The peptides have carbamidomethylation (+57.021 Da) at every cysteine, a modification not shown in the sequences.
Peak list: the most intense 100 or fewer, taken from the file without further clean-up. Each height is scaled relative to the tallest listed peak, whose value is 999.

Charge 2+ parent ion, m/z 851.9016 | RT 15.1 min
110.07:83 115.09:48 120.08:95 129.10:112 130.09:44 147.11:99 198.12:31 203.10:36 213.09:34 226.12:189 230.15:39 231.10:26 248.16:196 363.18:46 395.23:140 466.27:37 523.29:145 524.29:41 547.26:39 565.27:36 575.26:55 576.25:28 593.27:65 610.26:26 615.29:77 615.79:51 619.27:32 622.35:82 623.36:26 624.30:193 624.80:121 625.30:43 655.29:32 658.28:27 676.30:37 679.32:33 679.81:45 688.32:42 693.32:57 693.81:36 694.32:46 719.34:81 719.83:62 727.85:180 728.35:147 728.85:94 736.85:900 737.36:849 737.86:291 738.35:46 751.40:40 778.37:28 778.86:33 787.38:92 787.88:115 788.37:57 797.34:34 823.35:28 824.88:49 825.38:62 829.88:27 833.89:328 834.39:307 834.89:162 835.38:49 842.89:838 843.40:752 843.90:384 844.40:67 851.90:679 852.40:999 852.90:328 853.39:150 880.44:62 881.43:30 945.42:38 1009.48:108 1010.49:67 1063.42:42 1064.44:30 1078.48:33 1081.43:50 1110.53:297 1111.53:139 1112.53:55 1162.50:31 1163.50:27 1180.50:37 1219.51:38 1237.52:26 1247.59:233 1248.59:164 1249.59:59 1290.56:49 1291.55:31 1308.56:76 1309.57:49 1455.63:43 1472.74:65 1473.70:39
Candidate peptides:
#1 ETPQHTEEEVGAFTK [99%]
Precursor error: +2.4 ppm
Precursor neutral mass: 1701.789 Da
Identified fragments: imm(H) = 110.07; imm(F) = 120.08; y1-H2O = 129.10; y1-NH3 = 130.09; y1 = 147.11; int(PQ-CO) = 198.12; a2 = 203.10; b2-H2O = 213.09; int(PQ) = 226.12; y2-H2O = 230.15; b2 = 231.10; y2 = 248.16; int(PQH) = 363.18; y3 = 395.23; y4 = 466.27; y5 = 523.29; y10-NH3 2+ = 547.26; a5 = 565.27; b5-H2O = 575.26; b5-NH3 = 576.25; b5 = 593.27; b11-H2O 2+ = 610.26; y11-H2O 2+ = 615.29; b11 2+ = 619.27; y6 = 622.35; y6 13C = 623.36; y11 2+ = 624.30; y11 2+ 13C = 624.80; b6-H2O = 676.30; y12-H2O 2+ = 679.32; y12-NH3 2+ = 679.81; y12 2+ = 688.32; y13-H2O 2+ = 727.85; y13-H2O 2+ 13C = 728.35; y13-H2O 2+ 13C2 = 728.85; y13 2+ = 736.85; y13 2+ 13C = 737.36; y13 2+ 13C2 = 737.86; y13 2+ 13C3 = 738.35; y7 = 751.40; y14-H2O 2+ = 778.37; b14 2+ = 778.86; y14 2+ = 787.38; y14 2+ 13C = 787.88; b7 = 823.35; p-H2O 2+ = 842.89; p-H2O 2+ 13C = 843.40; p-H2O 2+ 13C2 = 843.90; p-H2O 2+ 13C3 = 844.40; p 2+ = 851.90; p 2+ 13C = 852.40; p 2+ 13C2 = 852.90; y8 = 880.44; y9 = 1009.48; b9-H2O = 1063.42; b9 = 1081.43; y10 = 1110.53; y10 13C = 1111.53; y10 13C2 = 1112.53; b10-H2O = 1162.50; b10-H2O 13C = 1163.50; b10 = 1180.50; b11-H2O = 1219.51; b11 = 1237.52; y11 = 1247.59; y11 13C = 1248.59; y11 13C2 = 1249.59; b12-H2O = 1290.56; b12-NH3 = 1291.55; b12 = 1308.56; b12 13C = 1309.57; b13 = 1455.63

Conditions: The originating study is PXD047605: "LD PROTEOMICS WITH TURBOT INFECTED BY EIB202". The sample material stems from Scophthalmus maximus. The sample: material: liver lipid droplets; time: 48 hours post-injection; treatment: PBS injection (control). Enzymatic digestion was performed using trypsin. MS2 spectra: HCD, acquired on Q Exactive HF.